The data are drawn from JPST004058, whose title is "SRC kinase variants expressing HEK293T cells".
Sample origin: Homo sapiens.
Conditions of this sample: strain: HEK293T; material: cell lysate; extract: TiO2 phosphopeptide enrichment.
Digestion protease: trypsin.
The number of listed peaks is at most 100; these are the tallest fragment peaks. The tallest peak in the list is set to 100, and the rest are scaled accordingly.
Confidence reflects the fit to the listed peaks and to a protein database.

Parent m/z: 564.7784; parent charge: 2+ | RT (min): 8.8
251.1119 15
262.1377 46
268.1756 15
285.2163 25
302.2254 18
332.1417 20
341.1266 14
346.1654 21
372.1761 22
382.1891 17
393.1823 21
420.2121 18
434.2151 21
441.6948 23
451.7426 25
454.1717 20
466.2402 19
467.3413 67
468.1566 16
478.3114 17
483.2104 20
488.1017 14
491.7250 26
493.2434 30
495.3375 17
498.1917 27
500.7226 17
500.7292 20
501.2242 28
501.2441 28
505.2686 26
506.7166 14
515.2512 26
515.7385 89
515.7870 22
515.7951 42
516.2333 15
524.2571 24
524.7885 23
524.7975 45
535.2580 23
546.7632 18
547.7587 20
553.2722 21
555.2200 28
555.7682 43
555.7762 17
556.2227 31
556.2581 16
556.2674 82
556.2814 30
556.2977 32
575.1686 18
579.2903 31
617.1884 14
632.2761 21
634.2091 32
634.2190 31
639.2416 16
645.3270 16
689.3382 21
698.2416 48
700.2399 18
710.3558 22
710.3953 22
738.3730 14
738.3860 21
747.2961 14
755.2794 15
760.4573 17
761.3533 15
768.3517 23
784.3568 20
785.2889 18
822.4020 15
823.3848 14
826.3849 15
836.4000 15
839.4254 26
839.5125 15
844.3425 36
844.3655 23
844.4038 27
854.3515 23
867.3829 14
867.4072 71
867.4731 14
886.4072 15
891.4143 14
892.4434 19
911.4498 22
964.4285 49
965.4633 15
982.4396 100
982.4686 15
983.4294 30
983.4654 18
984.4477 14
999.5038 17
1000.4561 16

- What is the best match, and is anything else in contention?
  KRPIY[Phospho]EDK (99%)

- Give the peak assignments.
  b7 = 982.44 | prec-17^2+ = 556.27 | b6 = 867.41 | b7-18 = 964.43 | int PIY[Phospho]ED = 698.24 | y2 = 262.14 | prec-18^2+ = 555.77 | y6 = 844.34 | y4 = 634.21 | y7-17 = 983.43 | b7^2+ = 491.73 | prec-98^2+ = 515.79 | b6^2+ = 434.22 | y7^2+ = 500.73 | int PIY[Phospho] = 454.17 | b7-17^2+ = 483.21 | b4-17 = 478.31 | b4 = 495.34 | y7 = 1000.46 | b2-17 = 268.18 | y4-17 = 617.19 | y5 = 747.30 | b5 = 738.37